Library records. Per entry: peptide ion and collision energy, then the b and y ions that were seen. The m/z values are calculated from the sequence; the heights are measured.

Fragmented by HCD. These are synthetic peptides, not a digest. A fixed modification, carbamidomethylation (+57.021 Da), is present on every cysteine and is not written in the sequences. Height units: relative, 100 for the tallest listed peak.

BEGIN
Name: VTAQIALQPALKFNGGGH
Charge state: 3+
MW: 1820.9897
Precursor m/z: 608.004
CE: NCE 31
# mz	Relative intensity	ion
156.077	69	y(1)
201.123	51	b(2)
213.098	7	y(2)
270.120	3	y(3)
272.160	5	b(3)
327.141	7	y(4)
358.677	3	y(7)²⁺
400.219	20	b(4)
415.219	4	y(8)²⁺
441.184	8	y(5)
450.738	2	y(9)²⁺
499.264	69	y(10)²⁺
513.303	6	b(5)
563.294	10	y(11)²⁺
584.340	4	b(6)
588.253	19	y(6)
619.836	17	y(12)²⁺
655.354	58	y(13)²⁺
711.896	41	y(14)²⁺
716.347	15	y(7)
775.926	10	y(15)²⁺
811.444	14	y(16)²⁺
829.432	9	y(8)
861.968	5	y(17)²⁺
900.469	7	y(9)
997.521	100	y(10)
1125.580	4	y(11)
1238.664	6	y(12)
1309.701	5	y(13)
END

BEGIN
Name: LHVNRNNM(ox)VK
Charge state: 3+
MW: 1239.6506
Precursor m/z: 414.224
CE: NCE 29
# mz	Relative intensity	ion
147.113	40	y(1)
251.150	70	b(2)
424.728	34	b(7)²⁺
446.227	12	y(7)²⁺
464.262	46	b(4)
495.761	100	y(8)²⁺
564.291	51	y(9)²⁺
END

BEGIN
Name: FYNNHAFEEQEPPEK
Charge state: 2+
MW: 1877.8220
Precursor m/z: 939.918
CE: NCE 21
# mz	Relative intensity	ion
470.261	100	y(4)
599.304	8	y(5)
676.284	22	b(5)
727.362	8	y(6)
727.831	8	y(12)²⁺
747.321	22	b(6)
784.852	23	y(13)²⁺
856.405	12	y(7)
866.384	9	y(14)²⁺
894.389	14	b(7)
1023.432	7	b(8)
1152.474	9	b(9)
1203.553	24	y(10)
1340.612	6	y(11)
1409.576	69	b(11)
END

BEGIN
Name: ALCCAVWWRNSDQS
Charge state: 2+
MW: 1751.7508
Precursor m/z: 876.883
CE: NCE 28
# mz	Relative intensity	ion
185.128	10	b(2)
234.108	4	y(2)
345.159	24	b(3)
349.135	4	y(3)
505.190	6	b(4)
576.227	14	b(5)
659.303	11	b(10)²⁺
675.295	12	b(6)
706.311	40	y(6)
861.375	6	b(7)
892.391	49	y(7)
1047.454	3	b(8)
1078.470	100	y(8)
1177.538	33	y(9)
1203.555	8	b(9)
1248.576	23	y(10)
1317.598	5	b(10)
1404.630	3	b(11)
1408.606	19	y(11)
1519.657	8	b(12)
1568.637	6	y(12)
END

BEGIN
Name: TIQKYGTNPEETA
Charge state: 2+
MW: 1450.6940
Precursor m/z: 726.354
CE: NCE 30
# mz	Relative intensity	ion
191.103	100	y(2)
215.139	88	b(2)
320.145	17	y(3)
343.198	40	b(3)
453.738	10	b(8)²⁺
471.293	13	b(4)
502.264	10	b(9)²⁺
546.241	93	y(5)
566.785	19	b(10)²⁺
619.288	6	y(11)²⁺
631.307	11	b(11)²⁺
634.356	27	b(5)
660.284	8	y(6)
691.377	14	b(6)
792.425	9	b(7)
906.468	78	b(8)
981.416	10	y(9)
1109.511	24	y(10)
1132.563	25	b(10)
1237.570	28	y(11)
1261.606	20	b(11)
END

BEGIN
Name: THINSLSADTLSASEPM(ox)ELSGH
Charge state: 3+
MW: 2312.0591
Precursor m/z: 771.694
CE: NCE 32
# mz	Relative intensity	ion
156.077	15	y(1)
239.114	16	b(2)
300.130	24	y(3)
352.198	17	b(3)
393.676	46	y(7)²⁺
470.230	16	b(9)²⁺
520.754	40	b(10)²⁺
666.357	29	b(6)
753.389	29	b(7)
786.345	100	y(7)
824.426	16	b(8)
939.453	36	b(9)
1002.420	26	y(9)
1040.501	27	b(10)
1073.457	20	y(10)
1160.489	24	y(11)
END

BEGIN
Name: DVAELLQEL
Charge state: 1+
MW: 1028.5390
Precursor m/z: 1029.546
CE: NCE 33
# mz	Relative intensity	ion
132.102	10	y(1)
215.103	32	b(2)
286.140	50	b(3)
415.182	100	b(4)
528.266	56	b(5)
641.350	13	b(6)
END

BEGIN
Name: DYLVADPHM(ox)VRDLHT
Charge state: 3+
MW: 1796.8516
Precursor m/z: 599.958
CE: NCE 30
# mz	Relative intensity	ion
120.066	2	y(1)
257.124	8	y(2)
279.098	66	b(2)
370.208	7	y(3)
392.182	32	b(3)
444.224	1	y(7)²⁺
485.235	1	y(4)
491.250	3	b(4)
512.753	7	y(8)²⁺
561.280	100	y(9)²⁺
562.287	11	b(5)
618.793	8	y(10)²⁺
641.337	3	y(5)
654.312	33	y(11)²⁺
703.846	33	y(12)²⁺
740.405	3	y(6)
760.388	21	y(13)²⁺
887.440	3	y(7)
1024.499	1	y(8)
1121.552	2	y(9)
1236.579	1	y(10)
1307.616	1	y(11)
END